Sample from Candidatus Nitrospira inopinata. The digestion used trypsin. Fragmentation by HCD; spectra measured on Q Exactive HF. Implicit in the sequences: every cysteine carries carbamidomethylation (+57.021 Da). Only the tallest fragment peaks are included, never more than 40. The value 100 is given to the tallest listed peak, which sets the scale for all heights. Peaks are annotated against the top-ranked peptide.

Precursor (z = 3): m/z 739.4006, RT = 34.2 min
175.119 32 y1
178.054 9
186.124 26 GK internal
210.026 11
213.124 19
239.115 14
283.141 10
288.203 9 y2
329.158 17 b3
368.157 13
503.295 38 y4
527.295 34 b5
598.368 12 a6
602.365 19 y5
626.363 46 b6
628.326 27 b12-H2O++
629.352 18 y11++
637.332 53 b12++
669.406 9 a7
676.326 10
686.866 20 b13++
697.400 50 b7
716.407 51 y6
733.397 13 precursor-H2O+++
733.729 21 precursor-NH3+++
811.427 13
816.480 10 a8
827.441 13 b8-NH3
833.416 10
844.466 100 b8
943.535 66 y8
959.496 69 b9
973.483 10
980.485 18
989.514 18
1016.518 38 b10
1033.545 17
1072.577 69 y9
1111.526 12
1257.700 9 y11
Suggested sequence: RGDVVVAFN[Deamidated]GKEVQNVSQLR - 0.99
Mass error: +4.1 ppm
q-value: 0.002
Protein: Protease Do (degP, A0A0S4KWP4)
Position in protein: 335-354
Organism: Candidatus Nitrospira
Precursor neutral mass: 2215.180 Da